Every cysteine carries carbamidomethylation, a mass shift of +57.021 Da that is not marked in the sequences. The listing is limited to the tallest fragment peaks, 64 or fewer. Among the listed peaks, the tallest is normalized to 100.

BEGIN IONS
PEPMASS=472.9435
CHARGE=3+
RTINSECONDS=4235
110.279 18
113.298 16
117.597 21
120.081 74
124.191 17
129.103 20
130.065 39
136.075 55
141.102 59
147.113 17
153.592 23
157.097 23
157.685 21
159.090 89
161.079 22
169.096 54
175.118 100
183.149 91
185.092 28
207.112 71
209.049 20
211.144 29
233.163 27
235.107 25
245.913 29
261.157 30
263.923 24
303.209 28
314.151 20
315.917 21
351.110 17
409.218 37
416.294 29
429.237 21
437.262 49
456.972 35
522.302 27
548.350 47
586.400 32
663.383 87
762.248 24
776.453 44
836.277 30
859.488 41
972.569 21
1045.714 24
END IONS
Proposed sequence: LPSFLSDAGILKR
Probability: 0.99
Not ruled out: -
PTMs: none; Formula: C65H109N17O18; Backbone bonds with an ion: 7 of 12; Protein match: Outer membrane protein assembly factor BamA (NITMOv2_3540, A0A0K2GH52); Observed mass: 1415.809 Da; Order not fixed by the main ion series: L1-P2, S3-F4, S6-A8, G9-I10
Explained peaks: 175.118: y1; 303.209: y2; 416.294: y3; 586.400: y5; 859.488: y8; 972.569: y9; 211.144: b2; 183.149: a2; 120.081: immonium F

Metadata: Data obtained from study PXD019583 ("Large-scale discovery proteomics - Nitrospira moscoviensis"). Sample organism: Nitrospira moscoviensis. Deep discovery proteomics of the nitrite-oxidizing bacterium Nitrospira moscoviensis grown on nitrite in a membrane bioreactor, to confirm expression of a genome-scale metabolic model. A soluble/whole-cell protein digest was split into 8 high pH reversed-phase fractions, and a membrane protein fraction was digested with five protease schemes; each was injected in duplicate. Sample details: run type: fraction series; strain: M-1; genome: NZ_CP011801.1; material: cells; medium: NOB mineral salts medium with nitrite; setting: membrane bioreactor, steady state; extract: soluble protein fraction, high pH reversed-phase fractionated; fraction: high pH fraction 7. The protein sample was treated with trypsin for digestion. Spectrometer: Q Exactive.